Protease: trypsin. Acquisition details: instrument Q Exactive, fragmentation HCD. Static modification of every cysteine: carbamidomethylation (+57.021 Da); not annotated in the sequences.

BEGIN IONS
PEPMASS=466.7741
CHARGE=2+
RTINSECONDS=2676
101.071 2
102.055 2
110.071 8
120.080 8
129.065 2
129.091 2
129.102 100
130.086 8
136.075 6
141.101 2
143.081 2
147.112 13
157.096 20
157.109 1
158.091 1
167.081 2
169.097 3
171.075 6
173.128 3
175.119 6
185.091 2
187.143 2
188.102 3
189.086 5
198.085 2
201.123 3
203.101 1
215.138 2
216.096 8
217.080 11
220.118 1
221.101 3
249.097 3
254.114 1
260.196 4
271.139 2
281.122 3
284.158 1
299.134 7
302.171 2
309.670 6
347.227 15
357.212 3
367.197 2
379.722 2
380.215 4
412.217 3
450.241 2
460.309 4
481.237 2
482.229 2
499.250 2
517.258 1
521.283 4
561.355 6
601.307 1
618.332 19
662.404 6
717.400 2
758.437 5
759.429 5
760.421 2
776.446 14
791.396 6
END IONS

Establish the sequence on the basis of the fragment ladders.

In neutral form, the 2+ precursor at m/z 466.7741 has a mass of 931.534 Da.

For the y series, read from the C-terminus and start from water plus a proton (19.018):
y1 147.112: +128.094 = K
y2 260.196: +113.084 = L/I
y3 347.227: +87.031 = S
y4 460.309: +113.082 = L/I
y5 561.355: +101.046 = T
y6 662.404: +101.049 = T
y7 776.446: +114.042 = N
Intact peptide (MH+) less the final y ion: 156.09 = a gap, perhaps R, or G + V

b ladder as read from the N-terminus, with a proton (1.007) as the base:
b(n) 157.096: +156.089 = a gap, perhaps R, or G + V
b(n) 271.139: +114.043 = N

From these steps alone: (156.089 Da)NTTLSLK. Leu and Ile weigh the same, so both are written L.

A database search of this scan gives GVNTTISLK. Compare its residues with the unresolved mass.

The gap of 156.089 is GV, calculated 156.090.
The peptide's calculated mass is 931.534 Da.

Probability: 99%
Fragment assignments: 147.11 is y1; 260.20 is y2; 347.23 is y3; 460.31 is y4; 561.36 is y5; 662.40 is y6; 776.45 is y7; 157.10 is b2; 271.14 is b3; 130.09 is y1-NH3; 758.44 is y7-H2O; 759.43 is y7-NH3; 379.72 is y7-H2O(2+); 380.22 is y7-NH3(2+); 254.11 is b3-NH3; 129.10 is a2; 173.13 is internal IS-CO; 185.09 is internal TT-H2O; 187.14 is internal TI-CO; 188.10 is internal NT-CO; 198.09 is internal NT-H2O; 201.12 is internal IS; 203.10 is internal TT; 215.14 is internal TI; 216.10 is internal NT; 284.16 is internal TIS-H2O; 302.17 is internal TIS